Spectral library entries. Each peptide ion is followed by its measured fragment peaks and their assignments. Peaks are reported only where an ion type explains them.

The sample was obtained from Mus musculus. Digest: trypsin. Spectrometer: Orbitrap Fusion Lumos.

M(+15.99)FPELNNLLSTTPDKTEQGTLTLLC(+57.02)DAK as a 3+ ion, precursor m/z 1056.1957
218.1515 11 "y2"
267.1182 100 "a2"
295.1133 24 "b2"
340.1891 11 "PEL internal"
493.2114 23 "y4"
606.2968 22 "y5"
681.3613 10 "PELNNL internal"
719.3802 10 "y6"
820.4294 16 "y7"
895.4605 25 "y16^2+"
958.1658 21 "y26^3+"
958.4997 44 "y26^3+ 13C"
1040.0250 24 "y19^2+"
1091.5851 18 "y10"
1096.5671 25 "y20^2+"
1153.1089 12 "y21^2+"
1210.1316 12 "y22^2+"
1219.6431 12 "y11"
1267.1519 12 "y23^2+"
1323.6976 13 "y24^2+"
1388.2180 13 "y25^2+"
1436.7448 78 "y26^2+"
1449.7279 18 "y13"
1789.9161 14 "y16"
1790.9167 17 "y16 13C"
Match confidence: 0.99